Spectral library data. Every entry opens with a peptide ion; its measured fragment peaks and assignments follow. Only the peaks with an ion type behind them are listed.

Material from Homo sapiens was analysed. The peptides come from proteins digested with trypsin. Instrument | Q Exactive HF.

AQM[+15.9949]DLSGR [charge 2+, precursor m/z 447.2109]
101.071 | 9 imm. Q,
112.087 | 13 imm. R-17,
175.119 | 52 y1,
183.077 | 45 b2-17,
200.103 | 37 b2,
232.143 | 10 y2,
319.173 | 43 y3,
402.688 | 19 y7-18^2,
432.256 | 49 y4,
438.211 | 18 p-18^2,
547.284 | 54 y5,
630.319 | 100 y6-64,
694.320 | 40 y6
Certainty: 0.99